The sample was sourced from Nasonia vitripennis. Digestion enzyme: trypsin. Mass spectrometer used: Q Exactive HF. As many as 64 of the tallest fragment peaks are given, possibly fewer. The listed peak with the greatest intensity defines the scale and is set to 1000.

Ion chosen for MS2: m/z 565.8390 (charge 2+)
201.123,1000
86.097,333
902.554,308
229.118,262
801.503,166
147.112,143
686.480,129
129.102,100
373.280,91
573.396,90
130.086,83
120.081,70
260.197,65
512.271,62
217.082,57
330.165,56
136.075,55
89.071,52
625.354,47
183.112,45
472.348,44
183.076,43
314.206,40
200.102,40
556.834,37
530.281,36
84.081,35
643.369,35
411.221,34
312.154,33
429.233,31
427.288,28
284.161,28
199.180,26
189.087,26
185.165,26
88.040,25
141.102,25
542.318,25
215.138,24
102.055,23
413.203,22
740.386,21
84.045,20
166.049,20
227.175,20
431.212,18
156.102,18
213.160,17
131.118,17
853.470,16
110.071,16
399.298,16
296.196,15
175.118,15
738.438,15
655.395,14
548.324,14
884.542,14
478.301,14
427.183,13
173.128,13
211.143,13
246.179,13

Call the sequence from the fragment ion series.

Precursor record: m/z 565.8390 | charge 2+ | neutral mass 1129.663 Da.

y ladder as read from the C-terminus, with water plus a proton (19.018) as the base:
y1 147.112: +128.094 = K
y2 260.197: +113.085 = L/I
y3 373.280: +113.083 = L/I
y4 472.348: +99.068 = V
y5 573.396: +101.048 = T
y6 686.480: +113.084 = L/I
y7 801.503: +115.023 = D
y8 902.554: +101.051 = T
MH+ exceeds the last y ion by 228.12, corresponding to a gap that may be D + L/I, or E + V (this step gives no order)

Reading the b ions from the N-terminus, with a proton (1.007) as the start:
b2 229.118: +228.111 = a gap that may be D + L/I, or E + V, or M + P (this step gives no order)
b3 330.165: +101.047 = T

Reading, N- to C-terminus: [228.111 Da]TDLTVLLK (unresolved stretches are given as masses). Each L may be isoleucine.

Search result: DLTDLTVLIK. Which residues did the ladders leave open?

228.111: DL, 228.111 by calculation
Calculated mass 1129.659 Da; observed 1129.663 Da.

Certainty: firm
Ions assigned: imm K-NH3 84.081; imm L/I 86.097; a1 88.040; y1-H2O 129.102; y1-NH3 130.086; y1 147.112; internal VL-CO 185.165; internal TD-CO 189.087; internal LI-CO 199.180; a2 201.123; internal VL 213.160; internal LT 215.138; internal TD 217.082; internal LI 227.175; b2 229.118; y2 260.197; internal LTV-H2O 296.196; b3-H2O 312.154; internal LTV 314.206; b3 330.165; y3 373.280; b4-H2O 427.183; internal LTVL 427.288; internal DLTV 429.233; internal TDLT 431.212; y4 472.348; prec-H2O^2+ 556.834; y5 573.396; y6 686.480; b7-H2O 740.386; y7 801.503; b8-H2O 853.470; y8-H2O 884.542; y8 902.554